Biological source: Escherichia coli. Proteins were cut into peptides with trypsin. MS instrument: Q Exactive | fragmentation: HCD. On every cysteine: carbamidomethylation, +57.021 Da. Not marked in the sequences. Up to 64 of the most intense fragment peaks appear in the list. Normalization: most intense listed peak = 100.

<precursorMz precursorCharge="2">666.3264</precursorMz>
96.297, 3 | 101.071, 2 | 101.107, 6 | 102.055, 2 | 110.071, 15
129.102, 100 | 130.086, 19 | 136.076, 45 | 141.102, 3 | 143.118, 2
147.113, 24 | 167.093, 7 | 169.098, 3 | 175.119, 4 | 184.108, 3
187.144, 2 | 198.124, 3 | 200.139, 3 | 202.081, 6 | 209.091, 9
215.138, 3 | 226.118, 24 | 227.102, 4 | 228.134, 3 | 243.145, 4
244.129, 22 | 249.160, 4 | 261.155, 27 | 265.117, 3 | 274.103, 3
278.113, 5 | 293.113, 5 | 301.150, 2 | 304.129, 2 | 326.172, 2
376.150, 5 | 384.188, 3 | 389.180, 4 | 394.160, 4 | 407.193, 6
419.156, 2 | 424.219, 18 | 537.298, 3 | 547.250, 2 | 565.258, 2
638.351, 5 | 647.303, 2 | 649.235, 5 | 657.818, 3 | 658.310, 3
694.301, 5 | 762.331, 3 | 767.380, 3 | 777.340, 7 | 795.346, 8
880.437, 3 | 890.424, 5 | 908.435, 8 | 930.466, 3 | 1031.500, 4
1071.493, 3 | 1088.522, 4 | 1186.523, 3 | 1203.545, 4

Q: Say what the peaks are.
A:
147.113: y1
261.155: y2
424.219: y3
537.298: y4
638.351: y5
767.380: y6
930.466: y7
1031.500: y8
1088.522: y9
1203.545: y10
244.129: b2
301.150: b3
565.258: b5
694.301: b6
795.346: b7
908.435: b8
1071.493: b9
129.102: y1-H2O
130.086: y1-NH3
243.145: y2-H2O
407.193: y3-NH3
1186.523: y10-NH3
226.118: b2-H2O
227.102: b2-NH3
384.188: b4-H2O
547.250: b5-H2O
777.340: b7-H2O
389.180: b7-H2O 2+
890.424: b8-H2O
101.107: a1
880.437: a8
657.818: parent-NH3 2+
187.144: internal TI-CO
215.138: internal TI
265.117: internal TY
274.103: internal DGT
278.113: internal YN
293.113: internal YE
376.150: internal TYE-H2O
394.160: internal TYE
102.055: Imm-E
136.076: Imm-Y

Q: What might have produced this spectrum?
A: KDGTYETIYNK
ID confidence: 99%
Not ruled out: none found